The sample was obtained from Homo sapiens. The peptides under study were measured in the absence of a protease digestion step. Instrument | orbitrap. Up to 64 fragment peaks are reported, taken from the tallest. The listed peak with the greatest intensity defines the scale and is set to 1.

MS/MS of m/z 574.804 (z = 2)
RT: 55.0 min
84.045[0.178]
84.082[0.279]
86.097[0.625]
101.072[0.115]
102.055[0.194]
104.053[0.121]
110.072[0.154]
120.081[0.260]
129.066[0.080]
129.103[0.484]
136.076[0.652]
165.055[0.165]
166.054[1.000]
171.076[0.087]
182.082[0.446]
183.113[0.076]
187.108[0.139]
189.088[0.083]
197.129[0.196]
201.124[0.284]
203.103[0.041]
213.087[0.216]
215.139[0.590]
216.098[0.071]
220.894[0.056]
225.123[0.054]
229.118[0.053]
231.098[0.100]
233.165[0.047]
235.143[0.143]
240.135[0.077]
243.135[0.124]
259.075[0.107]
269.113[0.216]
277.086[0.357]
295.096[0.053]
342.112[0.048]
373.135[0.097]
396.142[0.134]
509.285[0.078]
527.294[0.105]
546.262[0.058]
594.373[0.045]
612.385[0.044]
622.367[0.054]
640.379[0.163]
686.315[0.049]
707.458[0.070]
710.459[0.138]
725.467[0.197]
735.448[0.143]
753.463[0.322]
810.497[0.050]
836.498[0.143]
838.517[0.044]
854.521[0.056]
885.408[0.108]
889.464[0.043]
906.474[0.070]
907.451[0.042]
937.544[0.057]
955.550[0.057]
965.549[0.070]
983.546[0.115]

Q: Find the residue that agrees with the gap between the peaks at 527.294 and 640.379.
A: They sit 113.085 apart, and that matches leucine or isoleucine (L/I) (residue mass 113.084).

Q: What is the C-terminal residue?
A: It is methionine (M).

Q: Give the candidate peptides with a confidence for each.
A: EIQRLITEM[Oxidation] (high, 99%)

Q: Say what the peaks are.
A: 84.045 = imm(E-H2O), 86.097 = imm(L/I), 101.072 = imm(Q), 102.055 = a1, 104.053 = imm(M), 166.054 = y1, 215.139 = a2, 225.123 = b2-H2O, 231.098 = y2-CH4SO, 243.135 = b2, 277.086 = y2-H2O, 295.096 = y2, 396.142 = y3, 509.285 = b4-H2O, 527.294 = b4, 612.385 = a5, 622.367 = b5-H2O, 640.379 = b5, 725.467 = a6, 735.448 = b6-H2O, 753.463 = b6, 836.498 = b7-H2O, 906.474 = y7, 965.549 = b8-H2O, 983.546 = b8

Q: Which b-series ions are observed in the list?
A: b2, b4, b5, b6 and b8.

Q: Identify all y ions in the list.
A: y1, y2, y3 and y7.

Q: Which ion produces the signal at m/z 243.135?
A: The signal at m/z 243.135 is annotated b2: the first 2 residues (EI), charge 1+.

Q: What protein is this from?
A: Coiled-coil domain-containing protein 14 (CCDC14, Q49A88), residues 452 to 460.